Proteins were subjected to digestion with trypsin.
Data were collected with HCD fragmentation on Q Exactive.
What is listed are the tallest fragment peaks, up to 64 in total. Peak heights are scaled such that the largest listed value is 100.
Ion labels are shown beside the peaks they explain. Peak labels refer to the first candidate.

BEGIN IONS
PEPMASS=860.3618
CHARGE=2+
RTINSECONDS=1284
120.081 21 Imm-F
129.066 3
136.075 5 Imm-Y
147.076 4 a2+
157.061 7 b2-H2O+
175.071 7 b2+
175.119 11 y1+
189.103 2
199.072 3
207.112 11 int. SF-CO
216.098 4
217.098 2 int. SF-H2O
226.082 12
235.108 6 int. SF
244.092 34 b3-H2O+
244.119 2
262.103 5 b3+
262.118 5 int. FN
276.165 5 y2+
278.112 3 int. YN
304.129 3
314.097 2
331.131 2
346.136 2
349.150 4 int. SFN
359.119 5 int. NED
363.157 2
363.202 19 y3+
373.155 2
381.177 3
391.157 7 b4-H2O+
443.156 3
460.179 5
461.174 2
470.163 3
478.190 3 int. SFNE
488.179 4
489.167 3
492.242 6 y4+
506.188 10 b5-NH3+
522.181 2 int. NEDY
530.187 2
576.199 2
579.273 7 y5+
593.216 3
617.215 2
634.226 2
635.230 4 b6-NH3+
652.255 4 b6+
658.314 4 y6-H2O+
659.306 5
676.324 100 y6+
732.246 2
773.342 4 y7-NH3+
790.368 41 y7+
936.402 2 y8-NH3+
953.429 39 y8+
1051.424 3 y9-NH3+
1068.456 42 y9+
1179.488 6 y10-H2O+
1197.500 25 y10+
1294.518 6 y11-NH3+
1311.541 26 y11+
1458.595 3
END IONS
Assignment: SSSFNEDYNPSESTR
Match confidence: near certain, 99%
Monoisotopic mass: 1718.7020 Da | Bonds covered: 13 of 14 | Measured neutral mass: 1718.709 Da | Order not fixed by the main ion series: none